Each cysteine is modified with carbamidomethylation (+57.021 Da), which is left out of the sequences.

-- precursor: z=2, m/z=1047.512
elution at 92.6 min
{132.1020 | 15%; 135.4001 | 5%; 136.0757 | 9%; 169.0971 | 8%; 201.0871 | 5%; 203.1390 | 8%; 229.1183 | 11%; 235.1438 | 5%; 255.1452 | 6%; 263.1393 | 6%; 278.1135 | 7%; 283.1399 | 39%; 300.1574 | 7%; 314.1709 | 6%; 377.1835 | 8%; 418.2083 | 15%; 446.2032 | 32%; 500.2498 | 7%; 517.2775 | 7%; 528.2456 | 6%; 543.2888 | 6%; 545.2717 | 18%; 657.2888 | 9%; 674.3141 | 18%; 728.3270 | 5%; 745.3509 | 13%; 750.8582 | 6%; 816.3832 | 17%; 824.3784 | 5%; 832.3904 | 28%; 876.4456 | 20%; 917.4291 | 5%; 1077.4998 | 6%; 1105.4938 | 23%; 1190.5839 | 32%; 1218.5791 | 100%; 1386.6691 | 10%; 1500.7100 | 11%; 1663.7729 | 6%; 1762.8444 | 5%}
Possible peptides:
#1 GTVERTGDTGMLPANYVEAI | 99%
Formula: C89H144N24O32S
Explained intensity: 86%
Cleavages seen: 11 of 19
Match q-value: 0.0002
Organism: Homo sapiens
Measured neutral mass: 2093.009 Da
Residues the ladder does not order: G1-R5, T6-D8, G10-M11, P13-A14
Labelled peaks: {"y1": 132.1020, "imm Y": 136.0757, "internal PA": 169.0971, "internal EA": 201.0871, "y2": 203.1390, "internal VE": 229.1183, "internal YV-CO": 235.1438, "internal YV": 263.1393, "internal NY": 278.1135, "internal PAN": 283.1399, "internal VEA": 300.1574, "y3-H2O": 314.1709, "internal NYV": 377.1835, "internal PANY": 446.2032, "b5": 543.2888, "internal PANYV": 545.2717, "internal PANYVE": 674.3141, "b15 2+": 750.8582, "b8": 816.3832, "b16 2+": 832.3904, "y8": 876.4456, "b9": 917.4291, "a11": 1077.4998, "b11": 1105.4938, "a12": 1190.5839, "b12": 1218.5791, "b14": 1386.6691, "b15": 1500.7100, "b16": 1663.7729, "b17": 1762.8444}

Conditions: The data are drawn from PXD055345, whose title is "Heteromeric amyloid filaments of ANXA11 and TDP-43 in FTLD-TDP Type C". The origin of the sample is Homo sapiens. Recorded for this sample: material: prefrontal cortex, sarkosyl-insoluble filament extract; clinical group: FTLD-TDP type C; extract: sarkosyl-insoluble, chymotrypsin digest; fraction: 3. The enzyme used for digestion was chymotrypsin. MS instrument: Q Exactive Plus | fragmentation: HCD.